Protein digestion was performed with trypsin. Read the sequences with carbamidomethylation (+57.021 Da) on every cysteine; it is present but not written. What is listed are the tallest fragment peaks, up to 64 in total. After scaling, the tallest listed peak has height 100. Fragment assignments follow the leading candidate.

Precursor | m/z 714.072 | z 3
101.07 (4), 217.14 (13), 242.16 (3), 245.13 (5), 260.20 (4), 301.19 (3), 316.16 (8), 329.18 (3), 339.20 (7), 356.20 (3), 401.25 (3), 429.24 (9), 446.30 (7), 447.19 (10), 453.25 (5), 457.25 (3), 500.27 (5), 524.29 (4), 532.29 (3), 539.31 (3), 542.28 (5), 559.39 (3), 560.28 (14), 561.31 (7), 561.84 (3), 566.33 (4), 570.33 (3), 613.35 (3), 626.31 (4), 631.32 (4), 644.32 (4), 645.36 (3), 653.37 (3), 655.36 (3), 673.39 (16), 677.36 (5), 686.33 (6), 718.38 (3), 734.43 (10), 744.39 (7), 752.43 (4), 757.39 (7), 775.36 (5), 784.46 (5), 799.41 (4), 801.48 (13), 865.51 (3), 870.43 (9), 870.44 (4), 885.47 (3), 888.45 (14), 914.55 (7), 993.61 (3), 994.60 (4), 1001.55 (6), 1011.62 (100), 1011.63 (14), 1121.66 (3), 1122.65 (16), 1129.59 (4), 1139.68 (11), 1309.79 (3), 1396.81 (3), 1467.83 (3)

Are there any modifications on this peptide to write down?
No modifications to list.

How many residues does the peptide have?
Its length is 20 residues.

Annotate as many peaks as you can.
y2 +LK = 260.20, y4 +SV = 446.30, y7 +QNL = 801.48, y7++ = 401.25, y8 +L = 914.55, y9 +P = 1011.62, y10 +Q = 1139.68, y10++ = 570.33, y12 +GI = 1309.79, y13 +S = 1396.81, y14 +A = 1467.83, y14++ = 734.43, b2 +MI = 245.13, b4 +SD = 447.19, b5 +L = 560.28, b7 +IA = 744.39, b9 +SG = 888.45, b10 +I = 1001.55, b11 +Q = 1129.59, y7-NH3 = 784.46, y9-H2O = 993.61, y9-NH3 = 994.60, y10-H2O = 1121.66, y10-NH3 = 1122.65, b6-H2O = 655.36, b9-H2O = 870.43, int(IASG) = 329.18, int(IQP) = 339.20, int(LQN) = 356.20, int(ISDL) = 429.24, int(PLQN) = 453.25, int(PLQNL) = 566.33, int(PLQNLS) = 653.37

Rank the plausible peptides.
MISDLIASGIQPLQNLSVLK, probability 0.99

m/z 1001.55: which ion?
The peak at m/z 1001.55 is the ion b10, which here means the first 10 residues (MISDLIASGI), charge 1+.